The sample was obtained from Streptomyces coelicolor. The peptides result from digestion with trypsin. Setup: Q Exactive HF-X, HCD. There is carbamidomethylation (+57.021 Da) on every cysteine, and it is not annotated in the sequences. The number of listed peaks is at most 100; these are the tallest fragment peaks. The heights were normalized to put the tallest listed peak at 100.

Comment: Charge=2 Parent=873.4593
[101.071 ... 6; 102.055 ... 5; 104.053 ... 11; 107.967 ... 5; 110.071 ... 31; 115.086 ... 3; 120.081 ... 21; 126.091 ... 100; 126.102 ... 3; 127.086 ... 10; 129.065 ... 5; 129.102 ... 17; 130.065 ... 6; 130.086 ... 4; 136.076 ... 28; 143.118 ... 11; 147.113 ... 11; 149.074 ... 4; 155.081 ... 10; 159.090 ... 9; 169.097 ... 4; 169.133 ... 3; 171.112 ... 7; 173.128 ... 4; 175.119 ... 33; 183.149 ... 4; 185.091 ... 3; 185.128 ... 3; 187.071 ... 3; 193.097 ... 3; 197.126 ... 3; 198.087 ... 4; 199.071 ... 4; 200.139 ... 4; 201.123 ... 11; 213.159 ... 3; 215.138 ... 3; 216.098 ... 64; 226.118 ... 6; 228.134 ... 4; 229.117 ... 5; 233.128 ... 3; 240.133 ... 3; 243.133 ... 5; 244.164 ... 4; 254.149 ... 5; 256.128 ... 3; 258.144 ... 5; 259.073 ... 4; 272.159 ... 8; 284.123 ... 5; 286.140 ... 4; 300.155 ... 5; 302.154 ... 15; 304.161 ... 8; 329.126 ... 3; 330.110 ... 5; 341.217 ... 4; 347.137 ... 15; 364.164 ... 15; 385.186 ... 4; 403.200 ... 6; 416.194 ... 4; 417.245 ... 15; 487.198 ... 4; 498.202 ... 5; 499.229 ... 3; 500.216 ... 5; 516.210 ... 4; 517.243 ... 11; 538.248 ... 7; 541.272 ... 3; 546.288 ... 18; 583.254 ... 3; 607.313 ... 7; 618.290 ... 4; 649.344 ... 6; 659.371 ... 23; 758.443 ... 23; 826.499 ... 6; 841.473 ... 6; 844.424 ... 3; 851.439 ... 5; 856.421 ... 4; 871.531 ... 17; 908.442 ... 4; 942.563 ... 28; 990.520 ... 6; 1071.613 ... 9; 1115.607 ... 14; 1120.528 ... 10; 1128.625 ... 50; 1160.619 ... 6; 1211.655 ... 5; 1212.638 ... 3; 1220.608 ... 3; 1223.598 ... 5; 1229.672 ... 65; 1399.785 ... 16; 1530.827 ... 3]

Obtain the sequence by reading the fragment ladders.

Precursor record: m/z 873.4593 | charge 2+ | neutral mass 1744.904 Da.

Starting from water plus a proton (19.018), the y series reads from the C-terminus:
y1 175.119: +156.101 = R
y2 304.161: +129.042 = E
y3 417.245: +113.084 = L/I
y4 546.288: +129.043 = E
y5 659.371: +113.083 = L/I
y6 758.443: +99.072 = V
y7 871.531: +113.088 = L/I
y8 942.563: +71.032 = A
y9 1071.613: +129.050 = E
y10 1128.625: +57.012 = G
y11 1229.672: +101.047 = T
y 1399.785: +170.113 = a gap (could be A + V, or G + L/I, in either order)
y 1530.827: +131.042 = M
Step from the last y ion to MH+: 215.08 = a gap (could be N + T, or Q + S, in either order)

For the b series, read from the N-terminus and start from a proton (1.007):
b2 216.098: +215.091 = a gap (could be N + T, or Q + S, in either order)
b3 347.137: +131.039 = M
b 517.243: +170.106 = a gap (could be A + V, or G + L/I, in either order)
b 618.290: +101.047 = T

Result: <215.091>M<170.106>TGEALVLELER, incomplete where a mass is shown. I and L are not distinguished.

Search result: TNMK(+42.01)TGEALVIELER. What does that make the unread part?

215.091: TN, 215.091 by calculation
170.106: K(+42.01), 170.106 by calculation
The peptide's calculated mass is 1744.903 Da.

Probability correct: 99%
Labelled peaks: 126.09 imm(K(ac)-NH3), 1229.67 y11, 216.10 b2, 1128.63 y10, 175.12 y1, 942.56 y8, 758.44 y6, 659.37 y5, 546.29 y4, 871.53 y7, 1399.79 y12, 302.15 int(MK(+42.01)), 417.25 y3, 347.14 b3, 143.12 imm(K(ac)), 517.24 b4, 104.05 imm(M), 1071.61 y9, 272.16 int(K(+42.01)T), 304.16 y2, 403.20 int(MK(+42.01)T), 330.11 b3-NH3, 102.06 imm(E), 254.15 int(K(+42.01)T-H2O), 243.13 int(IE), 1211.66 y11-H2O, 500.22 b4-NH3, 244.16 int(K(+42.01)T-CO), 618.29 b5, 416.19 int(NMK(+42.01)), 199.07 b2-NH3, 198.09 b2-H2O, 213.16 int(LV), 185.13 int(AL), 187.07 int(GE), 1530.83 y13, 215.14 int(IE-CO), 499.23 b4-H2O, 329.13 b3-H2O, 1212.64 y11-NH3